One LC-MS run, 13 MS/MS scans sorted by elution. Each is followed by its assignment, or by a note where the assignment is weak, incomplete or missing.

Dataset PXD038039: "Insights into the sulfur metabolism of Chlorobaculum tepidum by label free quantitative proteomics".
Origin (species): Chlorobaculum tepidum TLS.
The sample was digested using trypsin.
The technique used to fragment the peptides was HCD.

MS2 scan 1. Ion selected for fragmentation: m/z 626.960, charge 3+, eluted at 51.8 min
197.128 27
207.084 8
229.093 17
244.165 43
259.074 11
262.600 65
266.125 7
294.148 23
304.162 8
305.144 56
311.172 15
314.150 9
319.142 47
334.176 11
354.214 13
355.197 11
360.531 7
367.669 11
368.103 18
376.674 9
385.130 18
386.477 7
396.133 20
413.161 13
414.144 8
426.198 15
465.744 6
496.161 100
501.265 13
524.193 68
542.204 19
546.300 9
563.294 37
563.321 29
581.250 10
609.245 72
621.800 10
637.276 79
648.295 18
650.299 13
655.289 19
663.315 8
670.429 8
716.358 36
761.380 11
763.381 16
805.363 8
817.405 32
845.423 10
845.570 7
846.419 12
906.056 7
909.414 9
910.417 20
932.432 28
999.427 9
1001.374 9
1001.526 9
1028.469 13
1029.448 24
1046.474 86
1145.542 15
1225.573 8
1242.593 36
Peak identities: none
Putative IDs: not identified
Precursor neutral mass: 1877.858 Da

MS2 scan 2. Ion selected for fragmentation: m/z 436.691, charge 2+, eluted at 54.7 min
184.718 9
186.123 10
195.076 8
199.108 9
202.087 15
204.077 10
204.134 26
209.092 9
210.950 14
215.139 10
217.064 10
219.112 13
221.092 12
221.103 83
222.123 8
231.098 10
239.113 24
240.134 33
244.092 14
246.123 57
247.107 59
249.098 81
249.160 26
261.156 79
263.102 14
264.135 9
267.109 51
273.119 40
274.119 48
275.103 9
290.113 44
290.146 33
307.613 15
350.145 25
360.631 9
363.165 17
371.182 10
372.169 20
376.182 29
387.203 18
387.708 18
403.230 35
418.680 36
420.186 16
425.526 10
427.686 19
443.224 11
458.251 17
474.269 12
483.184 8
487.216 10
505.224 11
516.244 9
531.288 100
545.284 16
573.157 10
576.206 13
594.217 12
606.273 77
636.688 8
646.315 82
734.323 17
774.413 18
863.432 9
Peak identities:
204.134	y(2)+ +GK
261.156	y(3)+ +G
376.182	y(4)+ +D
505.224	y(5)+ +E
606.273	y(6)+ +T
372.169	y(7)++ +H
267.109	b(2)+ +EH
186.123	y(2)-H2O+
487.216	y(5)-H2O+
363.165	y(7)-H2O++
249.098	b(2)-H2O+
350.145	b(3)-H2O+
594.217	b(5)-H2O+
239.113	a(2)+
427.686	prec-H2O++
483.184	HTED internal
Putative IDs:
1) EHTEDGGK (secure)
Mods: none
Elemental formula: C34H53N11O16
Precursor neutral mass: 871.367 Da
Residues whose order the peaks leave open: G7-K8

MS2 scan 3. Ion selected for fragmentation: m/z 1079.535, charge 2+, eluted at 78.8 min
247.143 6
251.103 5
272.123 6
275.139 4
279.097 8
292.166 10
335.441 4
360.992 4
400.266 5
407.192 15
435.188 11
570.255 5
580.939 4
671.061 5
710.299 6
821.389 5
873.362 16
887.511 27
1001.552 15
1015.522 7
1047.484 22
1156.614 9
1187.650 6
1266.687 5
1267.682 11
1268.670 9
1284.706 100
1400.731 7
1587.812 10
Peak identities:
400.266	y(3)+ +RPK
887.511	y(7)+
1001.552	y(8)+ +N
1187.650	y(10)+ +SV
1284.706	y(11)+ +P
1587.812	y(14)+ +STD
292.166	b(2)+ +YK
407.192	b(3)+ +D
570.255	b(4)+ +Y
873.362	b(7)+ +STD
1266.687	y(11)-H2O+
1267.682	y(11)-NH3+
275.139	b(2)-NH3+
251.103	YS internal
279.097	DY internal
Putative IDs:
1) YKDYSTDPSVNPNYIRPK with an M+1 precursor (probable)
Mods: none
Elemental formula: C97H145N25O31
Precursor neutral mass: 2157.055 Da (M+1 peak)
Residues whose order the peaks leave open: Y1-K2, S5-D7, S9-V10, P12-I15, R16-K18

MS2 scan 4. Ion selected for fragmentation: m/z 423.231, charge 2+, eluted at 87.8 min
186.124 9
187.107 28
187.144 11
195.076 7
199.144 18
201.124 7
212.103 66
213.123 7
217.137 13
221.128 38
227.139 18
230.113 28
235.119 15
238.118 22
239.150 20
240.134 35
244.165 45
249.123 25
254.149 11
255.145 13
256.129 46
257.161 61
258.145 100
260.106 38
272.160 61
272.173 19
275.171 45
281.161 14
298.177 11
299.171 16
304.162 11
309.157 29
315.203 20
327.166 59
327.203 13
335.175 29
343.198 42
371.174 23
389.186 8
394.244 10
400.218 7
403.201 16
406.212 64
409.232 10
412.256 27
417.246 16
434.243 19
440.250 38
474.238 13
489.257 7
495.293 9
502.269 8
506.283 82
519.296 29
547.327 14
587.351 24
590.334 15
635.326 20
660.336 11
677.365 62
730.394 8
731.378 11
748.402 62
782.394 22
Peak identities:
275.171	y(2)+ +QK
406.212	y(3)+ +M
519.296	y(4)+ +L
590.334	y(5)+ +A
677.365	y(6)+ +S
748.402	y(7)+ +A
256.129	b(3)+ +PAS
327.166	b(4)+ +A
440.250	b(5)+ +L
257.161	y(2)-H2O+
258.145	y(2)-NH3+
389.186	y(3)-NH3+
502.269	y(4)-NH3+
660.336	y(6)-NH3+
730.394	y(7)-H2O+
731.378	y(7)-NH3+
238.118	b(3)-H2O+
309.157	b(4)-H2O+
299.171	a(4)+
412.256	a(5)+
212.103	ASA-H2O internal
230.113	ASA internal
254.149	SAL-H2O internal
272.160	SAL internal
343.198	ASAL internal
403.201	SALM internal
Putative IDs:
1) PASALMQK (secure)
Mods: none
Elemental formula: C36H64N10O11S
Precursor neutral mass: 844.447 Da
Residues whose order the peaks leave open: Q7-K8

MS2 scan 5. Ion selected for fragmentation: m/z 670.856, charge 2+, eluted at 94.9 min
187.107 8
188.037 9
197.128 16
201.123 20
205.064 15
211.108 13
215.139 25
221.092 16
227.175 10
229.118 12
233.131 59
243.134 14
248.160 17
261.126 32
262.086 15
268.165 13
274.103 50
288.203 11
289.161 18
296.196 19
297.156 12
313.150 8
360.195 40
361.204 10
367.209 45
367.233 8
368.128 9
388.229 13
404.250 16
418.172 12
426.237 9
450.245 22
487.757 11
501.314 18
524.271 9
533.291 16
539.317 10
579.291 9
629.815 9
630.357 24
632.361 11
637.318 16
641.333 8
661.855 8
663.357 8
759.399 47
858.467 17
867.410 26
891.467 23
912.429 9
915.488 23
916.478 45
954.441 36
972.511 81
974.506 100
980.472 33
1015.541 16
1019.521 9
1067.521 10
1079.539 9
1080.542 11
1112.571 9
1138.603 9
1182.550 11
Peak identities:
450.245	y(4)+
579.291	y(5)+ +E
974.506	y(9)+
487.757	y(9)++
211.108	b(2)+ +LN[Ammonia-loss]
367.209	b(3)+ +R
663.357	b(6)+ +PAQ
891.467	b(8)+ +VE
1019.521	b(10)+ +AG
661.855	prec-H2O++
Putative IDs:
1) LN[Ammonia-loss]RPAQVEAGFR (favoured)
Precursor neutral mass: 1339.697 Da

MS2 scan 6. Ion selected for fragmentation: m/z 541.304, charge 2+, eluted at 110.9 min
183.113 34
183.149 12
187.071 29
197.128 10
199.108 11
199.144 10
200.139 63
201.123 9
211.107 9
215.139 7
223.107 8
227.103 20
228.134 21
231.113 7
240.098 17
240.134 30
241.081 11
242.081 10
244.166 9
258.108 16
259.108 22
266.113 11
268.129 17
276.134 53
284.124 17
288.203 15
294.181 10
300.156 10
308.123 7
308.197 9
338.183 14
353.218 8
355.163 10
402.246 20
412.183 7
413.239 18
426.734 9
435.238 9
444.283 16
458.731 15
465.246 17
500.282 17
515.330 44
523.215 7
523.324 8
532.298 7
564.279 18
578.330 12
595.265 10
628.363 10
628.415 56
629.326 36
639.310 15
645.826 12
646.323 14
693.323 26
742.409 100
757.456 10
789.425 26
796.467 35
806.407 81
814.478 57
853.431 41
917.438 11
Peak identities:
288.203	y(2)+ +LR
402.246	y(3)+ +N
515.330	y(4)+ +I
628.415	y(5)+ +I
757.456	y(6)+ +E
814.478	y(7)+ +G
268.129	b(3)+ +GE[Dehydrated]V
796.467	y(7)-H2O+
240.134	a(3)+
532.298	prec-H2O++
300.156	GEI internal
413.239	GEII internal
Putative IDs:
1) GE[Dehydrated]VGEIINLR (favoured)
Precursor neutral mass: 1080.593 Da

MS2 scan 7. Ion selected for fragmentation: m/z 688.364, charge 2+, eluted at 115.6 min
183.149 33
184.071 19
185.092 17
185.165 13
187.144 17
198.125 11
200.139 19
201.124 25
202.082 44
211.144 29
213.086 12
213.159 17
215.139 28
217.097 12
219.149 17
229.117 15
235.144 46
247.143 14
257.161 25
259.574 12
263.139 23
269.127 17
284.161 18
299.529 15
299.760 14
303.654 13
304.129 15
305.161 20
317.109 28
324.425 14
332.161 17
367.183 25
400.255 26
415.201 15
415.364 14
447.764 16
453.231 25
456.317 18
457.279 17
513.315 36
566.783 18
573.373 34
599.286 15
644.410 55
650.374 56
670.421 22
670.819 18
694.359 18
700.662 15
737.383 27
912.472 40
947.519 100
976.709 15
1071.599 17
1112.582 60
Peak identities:
513.315	y(4)+
650.374	y(5)+ +H
912.472	y(7)+ +FD
1112.582	y(9)+ +SL
263.139	b(2)+ +YV
332.161	b(3)-H2O+
235.144	a(2)+
Putative IDs:
1) YVSLFDHPLQR with an M+1 precursor (favoured)
Precursor neutral mass: 1374.713 Da (M+1 peak)

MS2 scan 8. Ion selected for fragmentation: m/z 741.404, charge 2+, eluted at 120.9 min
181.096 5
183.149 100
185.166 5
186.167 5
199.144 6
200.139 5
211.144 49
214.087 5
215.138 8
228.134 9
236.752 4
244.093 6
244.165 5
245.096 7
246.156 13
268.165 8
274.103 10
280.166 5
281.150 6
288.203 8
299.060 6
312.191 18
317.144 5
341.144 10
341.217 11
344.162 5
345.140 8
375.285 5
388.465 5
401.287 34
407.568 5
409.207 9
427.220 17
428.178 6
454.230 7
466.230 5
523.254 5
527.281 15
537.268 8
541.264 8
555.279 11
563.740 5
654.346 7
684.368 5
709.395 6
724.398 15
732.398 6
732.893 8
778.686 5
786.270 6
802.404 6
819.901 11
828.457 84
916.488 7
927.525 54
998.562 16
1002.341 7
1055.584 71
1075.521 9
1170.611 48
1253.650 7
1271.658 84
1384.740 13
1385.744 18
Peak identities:
288.203	y(2)+ +LR
401.287	y(3)+ +I
828.457	y(7)+
927.525	y(8)+ +V
998.562	y(9)+ +A
1055.584	y(10)+ +G
1170.611	y(11)+ +D
1271.658	y(12)+ +T
1384.740	y(13)+ +L
211.144	b(2)+ +PL
312.191	b(3)+ +T
427.220	b(4)+ +D
555.279	b(6)+ +GA
654.346	b(7)+ +V
724.398	y(6)-NH3+
1253.650	y(12)-H2O+
684.368	y(13)-NH3++
409.207	b(4)-H2O+
466.230	b(5)-H2O+
537.268	b(6)-H2O+
183.149	a(2)+
527.281	a(6)+
732.398	prec-H2O++
732.893	prec-NH3++
215.138	LT internal
228.134	GAV internal
244.093	QD internal
274.103	TDG internal
341.144	PQD internal
345.140	TDGA internal
428.178	SPQD internal
454.230	PQDI internal
1385.744	y(13)+ M+1
Putative IDs:
1) PLTDGAVSPQDILR (secure)
Mods: none
Elemental formula: C64H108N18O22
Precursor neutral mass: 1480.793 Da
Residues whose order the peaks leave open: S8-D11, L13-R14

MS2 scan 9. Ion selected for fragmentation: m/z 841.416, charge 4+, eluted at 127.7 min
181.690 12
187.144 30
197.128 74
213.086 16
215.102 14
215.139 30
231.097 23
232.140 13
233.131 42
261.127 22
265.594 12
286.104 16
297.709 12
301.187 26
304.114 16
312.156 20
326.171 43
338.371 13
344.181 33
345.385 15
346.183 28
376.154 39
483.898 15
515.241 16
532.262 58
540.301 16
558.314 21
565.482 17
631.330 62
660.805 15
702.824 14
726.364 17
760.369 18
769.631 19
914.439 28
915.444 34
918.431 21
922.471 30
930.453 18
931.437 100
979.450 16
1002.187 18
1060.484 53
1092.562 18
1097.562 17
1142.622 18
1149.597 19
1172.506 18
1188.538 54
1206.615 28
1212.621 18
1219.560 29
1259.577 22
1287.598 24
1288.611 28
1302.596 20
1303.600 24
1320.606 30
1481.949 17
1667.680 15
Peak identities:
232.140	y(2)+ +GR
346.183	y(3)+ +N
532.262	y(4)+ +W
631.330	y(5)+ +V
760.369	y(6)+ +E
931.437	y(8)+ +GN
1060.484	y(9)+ +E
1188.538	y(10)+ +Q
1287.598	y(11)+ +V
215.139	b(2)+ +IT
344.181	b(3)+ +E
558.314	b(5)+ +LT
197.128	b(2)-H2O+
326.171	b(3)-H2O+
540.301	b(5)-H2O+
930.453	b(17)-H2O++
187.144	a(2)+
213.086	TE-H2O internal
231.097	TE internal
286.104	SDT-H2O internal
304.114	SDT internal
1288.611	y(11)+ M+1
Putative IDs:
1) ITELTPTAYREEAVSDTPVVQEGNEVWNGR with an M+2 precursor (probable)
Mods: none
Elemental formula: C145H226N40O52
Precursor neutral mass: 3361.635 Da (M+2 peak)
Residues whose order the peaks leave open: I1-T2, L4-T5, P6-V19, G23-N24, G29-R30

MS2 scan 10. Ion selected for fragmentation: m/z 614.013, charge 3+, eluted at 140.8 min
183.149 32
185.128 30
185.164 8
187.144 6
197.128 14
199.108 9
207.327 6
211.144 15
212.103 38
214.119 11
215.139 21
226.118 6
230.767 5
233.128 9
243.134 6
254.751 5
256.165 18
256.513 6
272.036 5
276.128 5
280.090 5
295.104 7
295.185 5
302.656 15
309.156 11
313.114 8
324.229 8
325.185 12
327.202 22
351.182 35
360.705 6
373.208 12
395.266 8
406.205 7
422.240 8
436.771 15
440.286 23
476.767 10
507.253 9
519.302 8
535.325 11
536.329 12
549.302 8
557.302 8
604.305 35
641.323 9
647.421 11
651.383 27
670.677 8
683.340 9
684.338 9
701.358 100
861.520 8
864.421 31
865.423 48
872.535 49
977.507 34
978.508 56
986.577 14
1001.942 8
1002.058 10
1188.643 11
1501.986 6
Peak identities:
406.205	y(4)+
507.253	y(5)+ +T
604.305	y(6)+ +P
302.656	y(6)++
701.358	y(7)+ +P
351.182	y(7)++
864.421	y(8)+ +Y
977.507	y(9)+ +L
185.128	b(2)+ +LA
256.165	b(3)+ +A
327.202	b(4)+ +A
440.286	b(5)+ +L
651.383	b(7)+ +PN
861.520	b(9)+ +PI
684.338	y(7)-NH3+
183.149	LP-CO internal
199.108	PT internal
211.144	LP internal
212.103	PN internal
214.119	AAA internal
309.156	PNP internal
324.229	PIL internal
325.185	LPN internal
422.240	LPNP internal
535.325	PNPIL internal
536.329	PNPIL internal M+1
865.423	y(8)+ M+1
978.508	y(9)+ M+1
Putative IDs:
1) LAAALPNPILYPPTGSSR with an M+2 precursor (secure)
Mods: none
Elemental formula: C84H136N22O24
Precursor neutral mass: 1839.017 Da (M+2 peak)
Residues whose order the peaks leave open: L1-A2, P6-N7, P8-I9, G15-R18

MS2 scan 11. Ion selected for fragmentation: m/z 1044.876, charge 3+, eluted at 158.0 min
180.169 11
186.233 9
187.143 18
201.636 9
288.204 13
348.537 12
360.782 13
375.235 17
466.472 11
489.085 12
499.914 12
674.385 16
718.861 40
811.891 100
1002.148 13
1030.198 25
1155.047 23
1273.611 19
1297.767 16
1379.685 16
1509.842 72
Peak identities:
288.204	y(2)+ +LR
375.235	y(3)+ +S
674.385	y(6)+ +AVE
1379.685	y(12)+
718.861	y(13)++ +G
811.891	y(15)++ +GE
1297.767	b(13)+
1509.842	b(15)+ +PD
1273.611	y(24)-NH3++
187.143	a(2)+
Putative IDs:
1) TLGALLVRPASAFPDGEGREAYGEAVESLR with an M+1 precursor (uncertain)
Precursor neutral mass: 3131.606 Da (M+1 peak)

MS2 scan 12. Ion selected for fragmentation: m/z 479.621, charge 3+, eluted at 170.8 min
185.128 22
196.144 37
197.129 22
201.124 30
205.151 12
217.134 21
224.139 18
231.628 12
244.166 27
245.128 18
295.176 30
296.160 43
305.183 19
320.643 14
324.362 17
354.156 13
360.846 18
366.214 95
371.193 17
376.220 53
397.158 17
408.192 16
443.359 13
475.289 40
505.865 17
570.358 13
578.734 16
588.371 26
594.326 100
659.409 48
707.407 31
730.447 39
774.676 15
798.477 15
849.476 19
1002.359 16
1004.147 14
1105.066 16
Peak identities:
305.183	y(3)+ +GTK
376.220	y(4)+ +A
475.289	y(5)+ +V
588.371	y(6)+ +L
659.409	y(7)+ +A
730.447	y(8)+ +A
594.326	b(6)+
707.407	b(7)+ +I
849.476	b(9)+ +AA
570.358	y(6)-H2O+
224.139	b(2)-H2O+
295.176	b(3)-H2O+
296.160	b(3)-NH3+
366.214	b(4)-H2O+
185.128	IA internal
Putative IDs:
1) QIAALD[Dehydrated]IAALVAGTK (probable)
Mods: dehydration on D6
Elemental formula: C65H113N17O19
Precursor neutral mass: 1435.841 Da
Residues whose order the peaks leave open: Q1-D6, G13-K15

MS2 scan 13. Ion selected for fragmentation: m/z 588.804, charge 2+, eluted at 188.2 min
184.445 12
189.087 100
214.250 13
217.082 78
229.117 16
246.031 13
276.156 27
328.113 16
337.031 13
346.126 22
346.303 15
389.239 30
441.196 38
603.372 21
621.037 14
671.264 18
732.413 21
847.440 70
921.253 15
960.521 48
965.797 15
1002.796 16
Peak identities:
276.156	y(2)+ +EK
389.239	y(3)+ +L
603.372	y(5)+ +TL
732.413	y(6)+ +E
847.440	y(7)+ +D
960.521	y(8)+ +L
217.082	b(2)+ +SE
189.087	a(2)+
229.117	LD internal
328.113	DET-H2O internal
346.126	DET internal
Putative IDs:
1) SELDETLLEK (secure)
Mods: none
Elemental formula: C50H85N11O21
Precursor neutral mass: 1175.593 Da
Residues whose order the peaks leave open: S1-E2, T6-L7, E9-K10